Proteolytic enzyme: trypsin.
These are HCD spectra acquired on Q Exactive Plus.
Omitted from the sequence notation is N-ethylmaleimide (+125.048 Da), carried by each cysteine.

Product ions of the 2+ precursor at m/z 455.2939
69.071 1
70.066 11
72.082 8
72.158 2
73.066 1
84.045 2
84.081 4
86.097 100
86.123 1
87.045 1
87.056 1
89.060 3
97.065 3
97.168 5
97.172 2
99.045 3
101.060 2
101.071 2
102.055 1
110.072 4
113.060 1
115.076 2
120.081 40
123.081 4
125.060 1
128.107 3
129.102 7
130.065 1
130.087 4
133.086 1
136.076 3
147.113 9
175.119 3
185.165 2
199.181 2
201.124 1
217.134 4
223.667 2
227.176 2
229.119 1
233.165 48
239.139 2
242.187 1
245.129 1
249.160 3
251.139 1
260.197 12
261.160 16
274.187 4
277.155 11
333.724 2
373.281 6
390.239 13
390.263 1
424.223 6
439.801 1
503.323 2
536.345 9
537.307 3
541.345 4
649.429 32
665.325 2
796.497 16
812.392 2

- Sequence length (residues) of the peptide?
  It contains 7 residues.

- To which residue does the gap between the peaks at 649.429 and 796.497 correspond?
  That is a gap of 147.068, so it matches phenylalanine (F) (residue mass 147.068).

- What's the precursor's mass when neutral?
  The value is 908.573 Da, the product of (m/z − 1.00728) and 2.

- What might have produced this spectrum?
  LFIYLLK, probability 0.98

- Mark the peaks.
  86.097 = immonium L/I; 233.165 = a2; 120.081 = immonium F; 649.429 = y5; 261.160 = b2; 796.497 = y6; 390.239 = y6-NH3++; 260.197 = y2; 277.155 = internal-IY; 147.113 = y1; 536.345 = y4; 129.102 = y1-H2O; 424.223 = internal-FIY; 373.281 = y3; 130.087 = y1-NH3; 84.081 = immonium K-NH3; 249.160 = internal-IY-CO; 537.307 = b4; 136.076 = immonium Y; 199.181 = internal-LL-CO; 503.323 = internal-IYLL; 227.176 = internal-LL; 242.187 = y2-H2O

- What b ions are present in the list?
  b2 and b4.